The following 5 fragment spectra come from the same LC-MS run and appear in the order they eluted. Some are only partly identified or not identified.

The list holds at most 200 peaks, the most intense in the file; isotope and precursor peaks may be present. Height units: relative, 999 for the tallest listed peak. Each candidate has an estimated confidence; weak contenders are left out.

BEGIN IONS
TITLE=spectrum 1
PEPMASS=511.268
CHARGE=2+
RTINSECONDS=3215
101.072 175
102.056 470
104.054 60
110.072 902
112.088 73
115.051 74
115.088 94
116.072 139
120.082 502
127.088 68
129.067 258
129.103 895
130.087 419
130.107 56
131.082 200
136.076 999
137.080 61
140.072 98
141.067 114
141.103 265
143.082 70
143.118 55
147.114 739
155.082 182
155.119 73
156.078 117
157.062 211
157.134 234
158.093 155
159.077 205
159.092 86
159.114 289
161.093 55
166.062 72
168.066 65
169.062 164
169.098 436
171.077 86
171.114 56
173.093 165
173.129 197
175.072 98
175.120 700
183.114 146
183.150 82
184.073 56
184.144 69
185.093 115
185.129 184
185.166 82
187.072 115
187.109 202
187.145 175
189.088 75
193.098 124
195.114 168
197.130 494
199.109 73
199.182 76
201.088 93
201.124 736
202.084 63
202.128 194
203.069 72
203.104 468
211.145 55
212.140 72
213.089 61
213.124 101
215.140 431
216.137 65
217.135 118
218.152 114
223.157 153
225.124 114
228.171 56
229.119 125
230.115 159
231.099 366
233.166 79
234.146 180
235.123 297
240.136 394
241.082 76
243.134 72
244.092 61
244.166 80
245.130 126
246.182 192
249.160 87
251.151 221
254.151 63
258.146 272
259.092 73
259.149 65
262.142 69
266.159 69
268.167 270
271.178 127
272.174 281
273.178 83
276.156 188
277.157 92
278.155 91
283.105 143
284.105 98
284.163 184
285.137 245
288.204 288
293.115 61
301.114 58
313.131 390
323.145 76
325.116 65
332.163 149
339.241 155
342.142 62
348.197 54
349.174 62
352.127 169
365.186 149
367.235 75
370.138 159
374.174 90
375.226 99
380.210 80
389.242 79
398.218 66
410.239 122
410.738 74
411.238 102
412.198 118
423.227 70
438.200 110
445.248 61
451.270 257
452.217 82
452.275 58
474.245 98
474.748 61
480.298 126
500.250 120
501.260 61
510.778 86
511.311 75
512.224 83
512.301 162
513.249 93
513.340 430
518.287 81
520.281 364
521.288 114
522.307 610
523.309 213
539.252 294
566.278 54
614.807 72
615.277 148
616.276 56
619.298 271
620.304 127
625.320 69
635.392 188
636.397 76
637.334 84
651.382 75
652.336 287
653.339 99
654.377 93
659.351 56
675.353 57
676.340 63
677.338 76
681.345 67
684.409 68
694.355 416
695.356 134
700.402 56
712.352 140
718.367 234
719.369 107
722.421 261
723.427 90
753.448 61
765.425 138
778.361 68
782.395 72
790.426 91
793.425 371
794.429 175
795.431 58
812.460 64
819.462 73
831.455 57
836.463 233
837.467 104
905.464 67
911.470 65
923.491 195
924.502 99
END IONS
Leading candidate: SDPAYIIDK, probability 35%
Fragment assignments: 147.11: y1; 262.14: y2; 375.23: y3; 651.38: y5; 722.42: y6; 819.46: y7; 410.24: y7^2; 203.07: b2; 129.10: y1-H2O; 130.09: y1-NH3; 175.07: a2; 136.08: imm(Y); 130.11: y1-H2O iso1; 137.08: imm(Y) iso1; 410.74: y7^2 iso1; 723.43: y6 iso1
Likely co-fragmented peptide: VSALLSSSMK (2+), giving 187.11: b2; 258.15: b3; 278.16: y2; 365.19: y3; 452.22: y4; 539.25: y5; 652.34: y6; 923.49: y9

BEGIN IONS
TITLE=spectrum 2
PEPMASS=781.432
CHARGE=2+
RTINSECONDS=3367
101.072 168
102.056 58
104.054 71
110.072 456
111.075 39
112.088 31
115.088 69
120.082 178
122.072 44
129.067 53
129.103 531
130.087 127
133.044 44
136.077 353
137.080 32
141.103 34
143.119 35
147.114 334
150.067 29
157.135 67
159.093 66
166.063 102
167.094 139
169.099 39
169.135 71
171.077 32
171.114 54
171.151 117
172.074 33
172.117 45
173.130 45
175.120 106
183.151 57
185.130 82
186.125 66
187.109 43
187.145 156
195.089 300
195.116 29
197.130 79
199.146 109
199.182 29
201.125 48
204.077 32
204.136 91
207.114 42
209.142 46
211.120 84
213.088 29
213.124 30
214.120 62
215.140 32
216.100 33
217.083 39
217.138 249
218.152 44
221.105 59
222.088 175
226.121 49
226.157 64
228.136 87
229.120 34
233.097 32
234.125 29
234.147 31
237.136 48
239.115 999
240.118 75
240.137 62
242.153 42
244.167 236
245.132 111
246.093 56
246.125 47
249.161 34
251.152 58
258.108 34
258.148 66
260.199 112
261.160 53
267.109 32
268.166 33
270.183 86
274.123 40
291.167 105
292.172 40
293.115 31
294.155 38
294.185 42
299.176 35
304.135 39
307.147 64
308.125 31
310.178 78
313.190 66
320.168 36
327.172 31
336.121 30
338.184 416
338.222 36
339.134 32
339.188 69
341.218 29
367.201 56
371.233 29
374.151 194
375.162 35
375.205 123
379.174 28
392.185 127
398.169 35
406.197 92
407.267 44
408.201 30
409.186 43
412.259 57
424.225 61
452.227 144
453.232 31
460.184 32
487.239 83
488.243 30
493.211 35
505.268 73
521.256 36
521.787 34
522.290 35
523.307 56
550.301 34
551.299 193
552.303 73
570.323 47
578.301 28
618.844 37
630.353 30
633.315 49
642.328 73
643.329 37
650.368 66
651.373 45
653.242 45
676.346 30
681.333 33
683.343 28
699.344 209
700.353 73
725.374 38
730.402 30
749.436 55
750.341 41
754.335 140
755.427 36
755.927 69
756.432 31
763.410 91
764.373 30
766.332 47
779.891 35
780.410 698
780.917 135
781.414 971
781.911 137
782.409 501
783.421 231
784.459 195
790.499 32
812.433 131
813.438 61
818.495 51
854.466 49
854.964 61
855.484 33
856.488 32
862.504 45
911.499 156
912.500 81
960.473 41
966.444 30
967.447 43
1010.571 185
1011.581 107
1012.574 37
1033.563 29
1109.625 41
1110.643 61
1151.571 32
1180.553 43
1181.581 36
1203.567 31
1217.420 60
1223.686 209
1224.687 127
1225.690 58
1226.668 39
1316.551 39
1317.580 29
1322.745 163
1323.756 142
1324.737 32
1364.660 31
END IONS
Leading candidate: none found

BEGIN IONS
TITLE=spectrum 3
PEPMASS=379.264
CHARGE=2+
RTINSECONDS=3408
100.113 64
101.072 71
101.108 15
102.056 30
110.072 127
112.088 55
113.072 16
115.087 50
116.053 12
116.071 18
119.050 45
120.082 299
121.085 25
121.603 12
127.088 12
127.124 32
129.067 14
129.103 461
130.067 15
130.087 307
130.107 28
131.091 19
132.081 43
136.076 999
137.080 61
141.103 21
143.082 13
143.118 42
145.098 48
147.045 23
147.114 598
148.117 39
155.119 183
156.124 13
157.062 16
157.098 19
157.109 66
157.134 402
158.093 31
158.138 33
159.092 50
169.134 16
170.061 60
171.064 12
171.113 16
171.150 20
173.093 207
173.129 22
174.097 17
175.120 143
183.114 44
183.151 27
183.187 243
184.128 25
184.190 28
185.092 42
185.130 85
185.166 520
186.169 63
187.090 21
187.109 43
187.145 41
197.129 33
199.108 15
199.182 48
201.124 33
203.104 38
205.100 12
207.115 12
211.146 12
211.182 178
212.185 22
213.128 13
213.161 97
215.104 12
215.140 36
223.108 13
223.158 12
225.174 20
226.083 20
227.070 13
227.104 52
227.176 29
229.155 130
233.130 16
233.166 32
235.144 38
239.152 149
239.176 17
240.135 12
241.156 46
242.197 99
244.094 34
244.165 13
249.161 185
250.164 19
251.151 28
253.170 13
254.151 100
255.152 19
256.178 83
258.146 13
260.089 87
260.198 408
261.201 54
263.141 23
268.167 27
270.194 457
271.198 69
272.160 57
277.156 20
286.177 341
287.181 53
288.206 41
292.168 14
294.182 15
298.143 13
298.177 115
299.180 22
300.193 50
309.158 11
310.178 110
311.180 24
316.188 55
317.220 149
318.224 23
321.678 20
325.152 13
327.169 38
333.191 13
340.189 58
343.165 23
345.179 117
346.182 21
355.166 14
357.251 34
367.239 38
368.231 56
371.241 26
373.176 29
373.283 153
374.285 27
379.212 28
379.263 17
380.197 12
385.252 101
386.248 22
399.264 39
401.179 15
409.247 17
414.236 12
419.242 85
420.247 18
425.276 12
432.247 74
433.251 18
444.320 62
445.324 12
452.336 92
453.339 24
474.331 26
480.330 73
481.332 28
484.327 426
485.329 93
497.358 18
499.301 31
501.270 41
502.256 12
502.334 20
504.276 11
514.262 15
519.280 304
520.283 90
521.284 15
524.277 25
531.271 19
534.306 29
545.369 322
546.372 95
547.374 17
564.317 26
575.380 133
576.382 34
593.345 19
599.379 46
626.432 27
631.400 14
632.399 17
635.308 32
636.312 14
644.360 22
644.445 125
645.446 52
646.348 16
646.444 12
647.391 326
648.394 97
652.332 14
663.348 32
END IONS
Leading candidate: IVTALLK, probability 95%
Fragment assignments: 147.11: y1; 260.20: y2; 373.28: y3; 444.32: y4; 545.37: y5; 213.16: b2; 129.10: y1-H2O; 130.09: y1-NH3; 626.43: y6-H2O; 367.24: b4-H2O; 185.17: a2; 379.26: p^2; 254.15: int. VTA-H2O; 268.17: int. TAL-H2O; 272.16: int. VTA; 286.18: int. TAL; 399.26: int. TALL; 101.11: imm(K); 130.11: y1-H2O iso1; 131.09: y1-NH3 iso1; 148.12: y1 iso1; 186.17: a2 iso1; 255.15: int. VTA-H2O iso1; 261.20: y2 iso1; 287.18: int. TAL iso1; 374.29: y3 iso1; 445.32: y4 iso1; 546.37: y5 iso1; 547.37: y5 iso2

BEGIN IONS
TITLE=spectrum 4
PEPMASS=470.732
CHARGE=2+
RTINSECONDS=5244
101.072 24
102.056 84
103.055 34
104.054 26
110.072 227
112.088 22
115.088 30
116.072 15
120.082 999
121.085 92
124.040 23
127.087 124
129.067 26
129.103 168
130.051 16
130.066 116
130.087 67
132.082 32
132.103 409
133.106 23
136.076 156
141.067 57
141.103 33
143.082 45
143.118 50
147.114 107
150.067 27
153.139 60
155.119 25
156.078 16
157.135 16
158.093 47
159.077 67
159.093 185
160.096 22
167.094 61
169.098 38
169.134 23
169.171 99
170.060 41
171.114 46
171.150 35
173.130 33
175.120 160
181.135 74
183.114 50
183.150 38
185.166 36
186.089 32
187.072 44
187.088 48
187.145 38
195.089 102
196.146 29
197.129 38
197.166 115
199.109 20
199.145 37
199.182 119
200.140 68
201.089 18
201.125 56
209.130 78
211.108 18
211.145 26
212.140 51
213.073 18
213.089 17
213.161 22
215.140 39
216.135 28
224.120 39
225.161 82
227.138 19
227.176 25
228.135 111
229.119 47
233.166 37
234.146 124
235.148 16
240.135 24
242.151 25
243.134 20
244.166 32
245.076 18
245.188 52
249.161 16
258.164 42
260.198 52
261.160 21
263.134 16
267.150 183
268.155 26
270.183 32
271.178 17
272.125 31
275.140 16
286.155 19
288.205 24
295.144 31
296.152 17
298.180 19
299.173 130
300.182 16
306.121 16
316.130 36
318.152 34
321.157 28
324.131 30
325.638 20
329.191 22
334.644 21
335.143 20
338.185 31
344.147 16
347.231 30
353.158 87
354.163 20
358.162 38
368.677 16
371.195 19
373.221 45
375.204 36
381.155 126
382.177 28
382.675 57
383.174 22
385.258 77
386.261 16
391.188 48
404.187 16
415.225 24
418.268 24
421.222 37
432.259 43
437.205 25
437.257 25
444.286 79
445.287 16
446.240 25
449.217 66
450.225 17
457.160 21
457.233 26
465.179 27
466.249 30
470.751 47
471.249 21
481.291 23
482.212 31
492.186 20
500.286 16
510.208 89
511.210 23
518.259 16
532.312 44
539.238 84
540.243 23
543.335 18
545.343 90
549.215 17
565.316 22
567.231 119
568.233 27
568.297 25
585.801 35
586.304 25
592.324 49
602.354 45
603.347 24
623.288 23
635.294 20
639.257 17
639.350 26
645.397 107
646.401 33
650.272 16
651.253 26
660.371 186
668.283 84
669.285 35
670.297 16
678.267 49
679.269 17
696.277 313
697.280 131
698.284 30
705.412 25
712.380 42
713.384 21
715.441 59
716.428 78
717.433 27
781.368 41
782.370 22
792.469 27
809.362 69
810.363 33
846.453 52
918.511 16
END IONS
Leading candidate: no reliable match

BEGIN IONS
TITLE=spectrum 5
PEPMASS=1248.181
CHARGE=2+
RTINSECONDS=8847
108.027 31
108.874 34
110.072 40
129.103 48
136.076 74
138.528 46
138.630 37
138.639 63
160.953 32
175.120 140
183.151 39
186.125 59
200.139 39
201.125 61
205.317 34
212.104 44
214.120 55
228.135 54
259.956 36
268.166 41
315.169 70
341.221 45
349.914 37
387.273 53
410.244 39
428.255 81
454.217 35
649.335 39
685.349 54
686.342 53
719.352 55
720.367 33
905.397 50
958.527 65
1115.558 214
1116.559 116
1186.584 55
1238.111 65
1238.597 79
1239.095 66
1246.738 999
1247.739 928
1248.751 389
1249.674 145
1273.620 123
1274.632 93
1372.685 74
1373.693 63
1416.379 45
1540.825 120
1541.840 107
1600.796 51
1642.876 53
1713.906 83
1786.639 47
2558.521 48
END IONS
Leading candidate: SLNILLQNNIVSAPLWNNQTSR, probability 90%
Fragment assignments: 175.12: y1; 719.35: y6; 1115.56: y9; 1186.58: y10; 1273.62: y11; 1372.69: y12; 1713.91: y15; 201.13: b2; 315.17: b3; 428.26: b4; 410.24: b4-H2O; 341.22: int. LNI; 1116.56: y9 iso1; 1274.63: y11 iso1; 1373.69: y12 iso1

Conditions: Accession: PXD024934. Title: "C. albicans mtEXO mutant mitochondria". Biological source: Candida albicans. Isolated mitochondria; filter-aided sample preparation with trypsin digestion on 30 kDa spin filters; LC-MS/MS on an LTQ Orbitrap Elite. Enzymatic digestion was performed using trypsin. Spectra were acquired by HCD fragmentation; the instrument was LTQ Orbitrap Elite.